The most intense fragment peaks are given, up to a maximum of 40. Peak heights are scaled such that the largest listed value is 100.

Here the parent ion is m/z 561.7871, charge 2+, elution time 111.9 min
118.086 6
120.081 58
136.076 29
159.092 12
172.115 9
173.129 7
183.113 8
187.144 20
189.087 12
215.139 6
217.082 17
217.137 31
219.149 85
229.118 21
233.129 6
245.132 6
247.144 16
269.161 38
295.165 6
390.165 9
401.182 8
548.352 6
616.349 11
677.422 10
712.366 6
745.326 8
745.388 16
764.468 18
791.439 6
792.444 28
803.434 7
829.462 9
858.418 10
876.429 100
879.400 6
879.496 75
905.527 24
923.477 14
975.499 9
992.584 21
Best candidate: FVMETFVHL 99%
Theoretical neutral mass: 1121.5580 Da
Cleavages seen: 5 of 8
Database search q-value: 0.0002
Measured neutral mass: 1121.560 Da
Order not fixed by the main ion series: T5-V7, H8-L9
Fragment matches: {"imm. F": 120.081, "a2": 219.149, "b2": 247.144, "y2": 269.161, "y5": 616.349, "y6": 745.388, "y7-H2O": 858.418, "y7": 876.429, "y8": 975.499}
Likely interfering peptide: MLDSLRIYL [z=2] - b2 245.132, y2 295.165, y6 764.468, b7 829.462, y7 879.496, y8 992.584

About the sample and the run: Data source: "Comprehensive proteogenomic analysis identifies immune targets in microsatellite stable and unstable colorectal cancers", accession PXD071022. Sample from Homo sapiens. Sample details: material: primary tumor tissue (large intestine); clinical group: mucinous adenocarcinoma; extract: HLA class I peptides (W6/32 immunoprecipitation). The peptides were measured without protease digestion. The instrument was Orbitrap Ascend.